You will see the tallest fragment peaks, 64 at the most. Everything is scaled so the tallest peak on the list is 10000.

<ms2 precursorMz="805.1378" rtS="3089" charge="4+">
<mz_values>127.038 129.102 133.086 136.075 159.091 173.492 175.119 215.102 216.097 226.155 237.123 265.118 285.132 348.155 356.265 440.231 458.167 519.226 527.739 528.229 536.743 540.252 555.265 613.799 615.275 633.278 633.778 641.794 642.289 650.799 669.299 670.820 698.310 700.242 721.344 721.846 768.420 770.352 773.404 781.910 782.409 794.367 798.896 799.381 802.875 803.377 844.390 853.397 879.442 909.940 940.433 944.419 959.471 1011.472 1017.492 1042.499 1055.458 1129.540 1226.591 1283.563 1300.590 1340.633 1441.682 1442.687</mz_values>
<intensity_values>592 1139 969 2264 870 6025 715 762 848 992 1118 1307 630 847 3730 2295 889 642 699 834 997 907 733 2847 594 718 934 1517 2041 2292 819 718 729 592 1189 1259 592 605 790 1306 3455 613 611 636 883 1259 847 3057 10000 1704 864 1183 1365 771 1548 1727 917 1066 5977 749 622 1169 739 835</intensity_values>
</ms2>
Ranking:
1. QNKWETGNNLDVLTYTNPSYPNLDHQR - 0.99
Modifications: none
Elemental formula: C140H209N41O47
Calculated monoisotopic mass: 3216.5225 Da
Error: -0.1 ppm
Intensity explained: 68%
Bonds covered: 15 of 26
Order taken from the database: Q1-G7, L10-D11, P21-L23, H25-Q26
Assigned peaks: 136.075 -> imm Y, 159.091 -> imm W, 175.119 -> y1, 215.102 -> DV internal, 216.097 -> TN internal, 237.123 -> TY-CO internal, 265.118 -> TY internal, 348.155 -> PSY internal, 440.231 -> y3, 527.739 -> b9-H2O(2+), 528.229 -> b9-NH3(2+), 536.743 -> b9(2+), 540.252 -> b4-NH3, 555.265 -> y4, 613.799 -> y10(2+), 641.794 -> b11-H2O(2+), 642.289 -> b11-NH3(2+), 650.799 -> b11(2+), 669.299 -> b5-NH3, 670.820 -> y11(2+), 721.344 -> y12(2+), 721.846 -> y12(2+)+i, 770.352 -> b6-NH3, 794.367 -> y13-NH3(2+), 802.875 -> y13(2+), 803.377 -> y13(2+)+i, 844.390 -> b7, 853.397 -> y14(2+), 879.442 -> y7, 909.940 -> y15(2+), 940.433 -> b8-H2O, 959.471 -> y16(2+), 1042.499 -> y8, 1055.458 -> b9-NH3, 1129.540 -> y9, 1226.591 -> y10, 1283.563 -> b11-NH3, 1300.590 -> b11, 1340.633 -> y11, 1441.682 -> y12, 1442.687 -> y12+i

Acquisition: Digested with trypsin. Instrument used: Orbitrap Fusion. Fragmentation used: HCD.